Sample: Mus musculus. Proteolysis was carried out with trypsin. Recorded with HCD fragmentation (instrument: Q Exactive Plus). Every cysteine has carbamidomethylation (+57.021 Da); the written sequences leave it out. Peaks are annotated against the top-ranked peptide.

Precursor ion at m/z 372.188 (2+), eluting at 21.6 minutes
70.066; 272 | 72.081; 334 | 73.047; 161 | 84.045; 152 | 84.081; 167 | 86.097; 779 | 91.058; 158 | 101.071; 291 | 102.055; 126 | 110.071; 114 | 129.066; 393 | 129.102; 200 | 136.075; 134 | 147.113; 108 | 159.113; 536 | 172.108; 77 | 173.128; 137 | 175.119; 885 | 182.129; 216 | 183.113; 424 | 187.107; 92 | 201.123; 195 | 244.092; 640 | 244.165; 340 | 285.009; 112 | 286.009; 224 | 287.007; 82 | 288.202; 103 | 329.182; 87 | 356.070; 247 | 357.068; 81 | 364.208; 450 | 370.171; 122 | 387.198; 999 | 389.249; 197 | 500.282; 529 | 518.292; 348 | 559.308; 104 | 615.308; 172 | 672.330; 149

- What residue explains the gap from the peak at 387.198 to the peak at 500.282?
  The gap equals 113.084 and corresponds to leucine or isoleucine (L/I), which has a residue mass of 113.084.

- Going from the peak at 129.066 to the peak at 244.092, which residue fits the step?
  The gap comes to 115.026. The residue that fits is aspartate (D), residue mass 115.027.

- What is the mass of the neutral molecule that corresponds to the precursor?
  742.361 Da [(m/z − 1.00728) × 2].

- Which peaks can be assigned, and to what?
  immonium P = 70.07, immonium L/I = 86.10, a(2) = 101.07, b(2) = 129.07, y(1) = 175.12, b(3) = 244.09, y(3)-NH3 = 370.17, y(3) = 387.20, y(4) = 500.28, y(5) = 615.31, y(6) = 672.33

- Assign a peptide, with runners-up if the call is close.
  AGDLPDR (0.99)

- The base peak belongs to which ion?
  m/z 387.198 is labelled y(3), which refers to the last 3 residues (PDR), charge 1+.

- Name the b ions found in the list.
  b2 and b3.

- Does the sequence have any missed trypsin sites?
  Missed cleavages: none.

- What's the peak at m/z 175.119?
  The peak at m/z 175.119 is assigned to y(1), which represents the last residue (R), charge 1+.